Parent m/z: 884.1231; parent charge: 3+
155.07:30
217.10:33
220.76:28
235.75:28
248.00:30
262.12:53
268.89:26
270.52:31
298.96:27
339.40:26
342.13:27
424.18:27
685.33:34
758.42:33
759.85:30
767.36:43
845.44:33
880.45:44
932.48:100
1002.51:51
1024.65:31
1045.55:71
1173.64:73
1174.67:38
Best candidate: FNGNTLDNDIM[Oxidation]LIKLSSPATLNSR
Chance of being right: 90%
Mods: oxidation on M11
Molecular formula: C113H188N32O39S
Precursor mass error: +1.6 ppm
Bonds covered: 7 of 23
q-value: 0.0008
From protein: Trypsin (P00761)
Residues: 84-107
Protein's organism: Sus scrofa
Observed mass: 2649.347 Da
Peptide ends: one end was not made by the enzyme
Peak assignments:
b2	262.12
y7	758.42
y8	845.44
y9	932.48
y18^2	1002.51
y10	1045.55
y11	1173.64

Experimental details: Sample species: Homo sapiens. Experimental condition: material: cells; extract: streptavidin pull-down of biotinylated proteins. The digestion used trypsin. The measurements were made on Q Exactive HF. Charge deconvolution was applied to those fragments whose charge was readable.